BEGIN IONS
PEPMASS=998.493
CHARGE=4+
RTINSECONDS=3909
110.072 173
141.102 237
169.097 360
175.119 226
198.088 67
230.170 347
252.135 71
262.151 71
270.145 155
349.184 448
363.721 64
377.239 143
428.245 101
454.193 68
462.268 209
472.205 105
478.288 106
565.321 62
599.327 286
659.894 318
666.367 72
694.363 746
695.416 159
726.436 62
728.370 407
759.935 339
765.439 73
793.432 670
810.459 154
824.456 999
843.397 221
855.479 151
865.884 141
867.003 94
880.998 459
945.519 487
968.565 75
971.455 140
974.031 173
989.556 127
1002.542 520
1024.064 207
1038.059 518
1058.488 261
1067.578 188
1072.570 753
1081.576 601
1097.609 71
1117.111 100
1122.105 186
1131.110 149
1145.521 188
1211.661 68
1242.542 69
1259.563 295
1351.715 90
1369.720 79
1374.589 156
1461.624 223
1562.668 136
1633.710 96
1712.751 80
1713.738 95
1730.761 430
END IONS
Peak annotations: 175.119 is y1+, 262.151 is y2+, 349.184 is y3+, 462.268 is y4+, 599.327 is y5+, 728.370 is y6+, 843.397 is y7+, 971.455 is y8+, 1058.488 is y9+, 1145.521 is y10+, 1259.563 is y11+, 1374.589 is y12+, 1461.624 is y13+, 1562.668 is y14+, 1633.710 is y15+, 1730.761 is y16+, 865.884 is y16++, 377.239 is b1+, 478.288 is b2+, 565.321 is b3+, 694.363 is b4+, 793.432 is b5+, 659.894 is b8++, 695.416 is b9++, 759.935 is b10++, 824.456 is b11++, 880.998 is b12++, 945.519 is b13++, 974.031 is b14++, 1002.542 is b15++, 1038.059 is b16++, 1081.576 is b17++, 1131.110 is b18++, 1242.542 is y11-NH3+, 1712.751 is y16-H2O+, 1713.738 is y16-NH3+, 1072.570 is b17-H2O++, 1122.105 is b18-H2O++, 666.367 is a4+, 765.439 is a5+, 141.102 is int PA-CO, 169.097 is int PA, 252.135 is int PAT-H2O, 270.145 is int PAT, 472.205 is int PATSD, 726.436 is int PAK(tmt)AE, 855.479 is int PAK(tmt)AEE, 110.072 is Imm-H, 230.170 is cleaved tag
Proposed peptides:
1. (tmt)-FTSEVPAK(tmt)AEEIEGGASVPATSDNSSQDEHISSR	very strong
Molecular formula: C162[13C]8H270N44[15N]2O64
Explained intensity: 90%
From protein: Evolutionarily conserved signaling intermediate in Toll pathway, mitochondrial (ECSIT, Q9U6M0)
Organism: Drosophila melanogaster
Precursor neutral mass: 3989.943 Da

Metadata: Biological source: Drosophila melanogaster. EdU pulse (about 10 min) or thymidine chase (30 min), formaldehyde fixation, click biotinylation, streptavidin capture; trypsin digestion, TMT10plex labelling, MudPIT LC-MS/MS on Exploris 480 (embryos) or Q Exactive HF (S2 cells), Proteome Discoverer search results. The sample: extract: iPOND streptavidin pull-down of EdU-labelled nascent chromatin; multiplexed conditions: EdU pulse and thymidine chase replicates. The peptides result from digestion with trypsin. Fragmentation method: HCD.